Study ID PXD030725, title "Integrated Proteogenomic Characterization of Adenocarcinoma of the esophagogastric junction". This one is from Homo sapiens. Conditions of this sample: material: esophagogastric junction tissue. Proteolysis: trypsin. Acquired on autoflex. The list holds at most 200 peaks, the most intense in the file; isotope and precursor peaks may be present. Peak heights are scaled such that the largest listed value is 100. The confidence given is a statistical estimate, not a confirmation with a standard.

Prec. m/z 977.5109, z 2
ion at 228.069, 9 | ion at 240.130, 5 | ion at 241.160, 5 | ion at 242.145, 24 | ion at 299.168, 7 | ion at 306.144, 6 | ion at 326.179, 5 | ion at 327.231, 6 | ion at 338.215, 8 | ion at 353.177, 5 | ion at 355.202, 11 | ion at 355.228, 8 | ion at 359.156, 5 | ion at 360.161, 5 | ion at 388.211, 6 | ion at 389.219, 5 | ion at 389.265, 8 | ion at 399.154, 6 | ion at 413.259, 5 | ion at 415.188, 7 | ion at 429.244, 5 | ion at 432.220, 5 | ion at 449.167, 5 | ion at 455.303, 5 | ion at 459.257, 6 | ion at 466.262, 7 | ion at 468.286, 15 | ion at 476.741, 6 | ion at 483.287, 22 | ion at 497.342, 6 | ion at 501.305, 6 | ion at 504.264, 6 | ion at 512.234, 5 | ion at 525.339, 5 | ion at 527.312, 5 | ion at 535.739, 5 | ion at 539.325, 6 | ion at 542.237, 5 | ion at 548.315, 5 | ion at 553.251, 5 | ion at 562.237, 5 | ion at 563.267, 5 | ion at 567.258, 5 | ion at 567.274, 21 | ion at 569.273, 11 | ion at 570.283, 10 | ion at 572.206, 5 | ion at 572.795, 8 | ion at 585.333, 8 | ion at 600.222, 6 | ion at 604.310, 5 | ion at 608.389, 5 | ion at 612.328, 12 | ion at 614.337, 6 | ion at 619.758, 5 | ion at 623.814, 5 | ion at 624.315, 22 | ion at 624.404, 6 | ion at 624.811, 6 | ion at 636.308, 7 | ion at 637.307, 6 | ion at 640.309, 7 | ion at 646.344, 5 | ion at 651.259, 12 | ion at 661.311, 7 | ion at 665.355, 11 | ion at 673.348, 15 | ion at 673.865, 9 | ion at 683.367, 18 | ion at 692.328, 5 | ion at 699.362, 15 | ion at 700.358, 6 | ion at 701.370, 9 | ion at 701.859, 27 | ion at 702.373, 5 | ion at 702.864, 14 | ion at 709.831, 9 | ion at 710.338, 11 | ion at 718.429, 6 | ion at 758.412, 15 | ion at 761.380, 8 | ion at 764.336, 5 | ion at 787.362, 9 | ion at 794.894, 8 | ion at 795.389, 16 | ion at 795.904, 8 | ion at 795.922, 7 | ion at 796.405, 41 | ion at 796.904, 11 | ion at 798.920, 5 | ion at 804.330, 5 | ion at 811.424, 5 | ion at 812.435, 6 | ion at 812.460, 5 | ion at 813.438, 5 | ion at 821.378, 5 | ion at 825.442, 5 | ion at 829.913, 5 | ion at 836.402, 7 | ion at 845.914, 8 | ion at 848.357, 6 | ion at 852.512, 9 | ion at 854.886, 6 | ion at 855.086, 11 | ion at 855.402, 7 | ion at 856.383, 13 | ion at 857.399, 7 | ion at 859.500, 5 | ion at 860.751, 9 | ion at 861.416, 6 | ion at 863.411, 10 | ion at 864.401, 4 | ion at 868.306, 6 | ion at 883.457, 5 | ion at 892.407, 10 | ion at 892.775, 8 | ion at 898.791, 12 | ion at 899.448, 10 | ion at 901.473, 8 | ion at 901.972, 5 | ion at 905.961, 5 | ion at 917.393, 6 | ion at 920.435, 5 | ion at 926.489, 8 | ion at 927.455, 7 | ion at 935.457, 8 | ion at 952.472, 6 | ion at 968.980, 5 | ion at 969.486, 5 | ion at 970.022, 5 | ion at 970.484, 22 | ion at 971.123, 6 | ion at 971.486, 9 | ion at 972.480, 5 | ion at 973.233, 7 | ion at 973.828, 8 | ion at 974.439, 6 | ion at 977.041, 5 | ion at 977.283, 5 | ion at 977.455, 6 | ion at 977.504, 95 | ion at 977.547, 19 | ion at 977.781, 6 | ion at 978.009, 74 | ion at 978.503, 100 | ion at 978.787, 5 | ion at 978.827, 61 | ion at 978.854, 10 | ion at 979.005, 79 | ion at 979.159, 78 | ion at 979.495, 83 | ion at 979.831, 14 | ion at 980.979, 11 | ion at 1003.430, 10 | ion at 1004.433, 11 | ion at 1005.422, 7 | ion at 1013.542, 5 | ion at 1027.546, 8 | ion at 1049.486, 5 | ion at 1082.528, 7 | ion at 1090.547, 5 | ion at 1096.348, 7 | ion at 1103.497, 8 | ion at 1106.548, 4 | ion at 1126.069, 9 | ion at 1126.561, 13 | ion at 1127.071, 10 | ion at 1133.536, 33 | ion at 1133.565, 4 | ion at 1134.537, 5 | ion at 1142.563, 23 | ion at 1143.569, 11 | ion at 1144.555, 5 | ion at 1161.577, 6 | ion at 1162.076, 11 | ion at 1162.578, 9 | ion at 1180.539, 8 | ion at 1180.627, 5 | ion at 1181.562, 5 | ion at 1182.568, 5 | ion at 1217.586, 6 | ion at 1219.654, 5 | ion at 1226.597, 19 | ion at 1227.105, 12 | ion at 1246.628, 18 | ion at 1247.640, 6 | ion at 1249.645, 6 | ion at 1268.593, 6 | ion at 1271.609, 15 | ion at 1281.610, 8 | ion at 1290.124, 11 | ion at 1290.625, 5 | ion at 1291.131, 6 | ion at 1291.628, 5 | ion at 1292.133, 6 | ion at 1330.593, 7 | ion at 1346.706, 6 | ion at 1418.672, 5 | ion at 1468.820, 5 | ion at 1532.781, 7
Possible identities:
- GLQLLVDLVTSMDHQER 0.90
Mods: none | Calculated monoisotopic mass: 1952.9990 Da | Share of listed intensity explained: 16% | Taxon: Homo sapiens | Observed mass: 1953.007 Da
Fragment annotation: b3+ 299.17; y3-NH3+ 415.19; y3+ 432.22; a5+ 497.34; b5+ 525.34; y4+ 569.27; b6+ 624.40; b8+ 852.51; prec-NH3++ 968.98; prec-NH3++ isotope 969.49; prec++ 977.50; prec++ isotope 978.01; prec++ 2nd isotope 978.50; y11+ 1330.59